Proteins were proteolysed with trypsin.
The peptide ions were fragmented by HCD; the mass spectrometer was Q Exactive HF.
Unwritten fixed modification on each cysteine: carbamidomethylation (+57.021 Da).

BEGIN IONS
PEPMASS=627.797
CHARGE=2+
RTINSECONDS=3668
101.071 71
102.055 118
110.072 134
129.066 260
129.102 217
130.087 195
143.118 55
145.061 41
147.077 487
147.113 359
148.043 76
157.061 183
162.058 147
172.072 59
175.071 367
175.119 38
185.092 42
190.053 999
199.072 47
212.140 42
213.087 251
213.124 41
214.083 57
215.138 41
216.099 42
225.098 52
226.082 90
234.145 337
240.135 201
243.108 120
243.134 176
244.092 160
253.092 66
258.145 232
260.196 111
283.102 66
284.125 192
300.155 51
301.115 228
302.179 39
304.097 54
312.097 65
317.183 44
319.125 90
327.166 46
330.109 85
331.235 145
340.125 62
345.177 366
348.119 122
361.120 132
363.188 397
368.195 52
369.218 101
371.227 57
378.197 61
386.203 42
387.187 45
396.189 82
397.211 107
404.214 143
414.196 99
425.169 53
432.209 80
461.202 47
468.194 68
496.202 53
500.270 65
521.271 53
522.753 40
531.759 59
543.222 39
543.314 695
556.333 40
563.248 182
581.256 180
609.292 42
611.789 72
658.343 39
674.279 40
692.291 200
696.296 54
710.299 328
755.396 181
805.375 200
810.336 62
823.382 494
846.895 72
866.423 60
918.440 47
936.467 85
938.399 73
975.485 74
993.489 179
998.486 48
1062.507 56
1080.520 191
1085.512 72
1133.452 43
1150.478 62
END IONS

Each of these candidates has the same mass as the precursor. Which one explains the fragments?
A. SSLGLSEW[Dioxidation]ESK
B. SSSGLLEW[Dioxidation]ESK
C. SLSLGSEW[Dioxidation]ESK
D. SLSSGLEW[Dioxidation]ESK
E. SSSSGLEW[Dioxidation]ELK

Best fit: B
Totals of matched b and y ions: 8 for A, 12 for B, 5 for C, 7 for D and 5 for E.

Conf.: fairly high, 90%
Peak identities:
- imm E, 102.055
- y1-18, 129.102
- y1-17, 130.087
- int SG, 145.061
- a2, 147.077
- y1, 147.113
- b2-18, 157.061
- b2, 175.071
- int LE-28, 215.138
- y2, 234.145
- int SGL-18, 240.135
- int LE, 243.134
- b3-18, 244.092
- int SGL, 258.145
- b4-18, 301.115
- b4, 319.125
- int EW[Dioxidation]-18, 330.109
- y3-18, 345.177
- int EW[Dioxidation], 348.119
- y3, 363.188
- int SGLL, 371.227
- a5, 404.214
- b5-18, 414.196
- b5, 432.209
- int LEW[Dioxidation], 461.202
- y9-18(2+), 531.759
- y4-18, 563.248
- y4, 581.256
- y5-18, 692.291
- y5, 710.299
- y6-18, 805.375
- y6, 823.382
- y7, 936.467
- y8-18, 975.485
- y8, 993.489
- y9-18, 1062.507
- y9, 1080.520